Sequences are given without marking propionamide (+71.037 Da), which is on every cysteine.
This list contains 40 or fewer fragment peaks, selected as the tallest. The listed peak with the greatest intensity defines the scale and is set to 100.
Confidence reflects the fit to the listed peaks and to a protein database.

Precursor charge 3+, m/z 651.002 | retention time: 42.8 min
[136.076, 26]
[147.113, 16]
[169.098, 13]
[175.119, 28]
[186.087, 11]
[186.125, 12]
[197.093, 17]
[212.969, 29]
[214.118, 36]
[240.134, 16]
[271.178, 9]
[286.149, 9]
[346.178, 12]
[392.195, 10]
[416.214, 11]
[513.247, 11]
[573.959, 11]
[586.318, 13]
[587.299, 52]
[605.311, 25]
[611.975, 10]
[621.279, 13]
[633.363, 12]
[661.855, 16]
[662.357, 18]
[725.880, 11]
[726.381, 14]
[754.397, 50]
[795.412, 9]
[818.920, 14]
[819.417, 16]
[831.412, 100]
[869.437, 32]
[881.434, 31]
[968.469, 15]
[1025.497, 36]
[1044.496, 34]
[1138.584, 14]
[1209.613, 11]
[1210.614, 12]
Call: VNTEGGAIALGHPLGASGCR - very strong
Mods: only the fixed ones; Matched intensity: 64%; Cleavages seen: 12 of 19; Protein match: Acetyl-CoA acetyltransferase 2 (ACAT2, Q17QI3); Taxon: Bos taurus
Assigned peaks:
[136.076, 26] <?>
[147.113, 16] <?>
[169.098, 13] <?>
[175.119, 28] <y1>
[186.087, 11] <internal-GGA>
[186.125, 12] <a2>
[197.093, 17] <b2-NH3>
[212.969, 29] <?>
[214.118, 36] <b2>
[240.134, 16] <?>
[271.178, 9] <?>
[286.149, 9] <?>
[346.178, 12] <?>
[392.195, 10] <?>
[416.214, 11] <y8^2>
[513.247, 11] <y10^2>
[573.959, 11] <?>
[586.318, 13] <?>
[587.299, 52] <?>
[605.311, 25] <y12^2>
[611.975, 10] <?>
[621.279, 13] <y6>
[633.363, 12] <?>
[661.855, 16] <y13^2>
[662.357, 18] <y13^2 iso1>
[725.880, 11] <y15^2>
[726.381, 14] <y15^2 iso1>
[754.397, 50] <y16^2>
[795.412, 9] <b9-H2O>
[818.920, 14] <y17^2>
[819.417, 16] <y17^2 iso1>
[831.412, 100] <y8>
[869.437, 32] <y18^2>
[881.434, 31] <?>
[968.469, 15] <y9>
[1025.497, 36] <y10>
[1044.496, 34] <?>
[1138.584, 14] <y11>
[1209.613, 11] <y12>
[1210.614, 12] <y12 iso1>

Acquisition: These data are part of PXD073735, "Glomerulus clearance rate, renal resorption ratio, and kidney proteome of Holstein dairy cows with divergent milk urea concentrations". The sample was prepared from Bos taurus. Experimental condition: strain: German Holstein; material: kidney cortex and medulla; medium: total mixed ration, 15% crude protein. The proteins were cleaved with trypsin. The data come from Q Exactive HF.